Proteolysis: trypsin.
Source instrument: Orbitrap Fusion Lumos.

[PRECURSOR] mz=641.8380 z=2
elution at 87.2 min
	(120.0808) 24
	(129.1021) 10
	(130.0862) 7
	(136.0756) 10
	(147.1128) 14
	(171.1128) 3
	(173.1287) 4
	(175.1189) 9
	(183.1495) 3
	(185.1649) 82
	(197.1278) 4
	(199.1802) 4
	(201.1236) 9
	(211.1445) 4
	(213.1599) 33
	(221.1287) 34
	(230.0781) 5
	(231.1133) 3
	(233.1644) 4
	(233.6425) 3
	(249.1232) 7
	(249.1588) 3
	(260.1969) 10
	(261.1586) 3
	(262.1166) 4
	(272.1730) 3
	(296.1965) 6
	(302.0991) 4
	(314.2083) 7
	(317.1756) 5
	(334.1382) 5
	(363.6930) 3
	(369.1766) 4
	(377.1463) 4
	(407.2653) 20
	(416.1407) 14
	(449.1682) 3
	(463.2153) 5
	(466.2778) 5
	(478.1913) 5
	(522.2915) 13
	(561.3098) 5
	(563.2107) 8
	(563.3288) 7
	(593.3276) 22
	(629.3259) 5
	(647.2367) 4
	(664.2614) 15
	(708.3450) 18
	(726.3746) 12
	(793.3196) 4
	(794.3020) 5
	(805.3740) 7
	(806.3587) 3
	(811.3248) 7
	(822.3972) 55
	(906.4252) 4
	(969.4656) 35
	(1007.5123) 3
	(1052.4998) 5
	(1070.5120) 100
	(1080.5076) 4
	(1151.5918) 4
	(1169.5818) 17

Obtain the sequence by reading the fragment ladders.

The precursor m/z of 641.8380 at charge 2+ translates to a neutral mass of 1281.661 Da.

The y series is read from the C-terminus and starts from water plus a proton (19.018):
y1 147.1128: +128.0950 = K
y2 260.1969: +113.0841 = L/I
y3 407.2653: +147.0684 = F
y4 522.2915: +115.0262 = D
y5 593.3276: +71.0361 = A
y7 822.3972: +229.0696 = a gap that fits D + N (order open)
y8 969.4656: +147.0684 = F
y9 1070.5120: +101.0464 = T
y10 1169.5818: +99.0698 = V
Last y ion to MH+: 113.09 = L/I

Beginning at a proton (1.007), read the b ions from the N-terminus:
b2 213.1599: +212.1526 = a gap that fits L/I + V (order open)
b3 314.2083: +101.0484 = T

Putting the steps together: LVTF[229.0696]ADFLK. This is not a full sequence. L stands for leucine or isoleucine, which have the same mass.

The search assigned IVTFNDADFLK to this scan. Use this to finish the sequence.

Gap 229.0696 -> ND (229.070)
Whole peptide: calculated 1281.661 Da, measured 1281.661.

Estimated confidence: firm
Fragment assignments:
120.0808 → F immonium
129.1021 → y1-H2O
130.0862 → y1-NH3
147.1128 → y1
173.1287 → int VT-CO
185.1649 → a2
201.1236 → int VT
213.1599 → b2
221.1287 → int TF-CO
230.0781 → int ND
231.1133 → int TF-H2O
233.1644 → int FL-CO
249.1232 → int TF
260.1969 → y2
261.1586 → int FL
262.1166 → int FN
296.1965 → b3-H2O
302.0991 → int DAD
314.2083 → b3
334.1382 → int ADF
377.1463 → int FND
407.2653 → y3
416.1407 → int NDAD
449.1682 → int DADF
478.1913 → int TFND
522.2915 → y4
593.3276 → y5
805.3740 → y7-NH3
822.3972 → y7
969.4656 → y8
1052.4998 → y9-H2O
1070.5120 → y9
1169.5818 → y10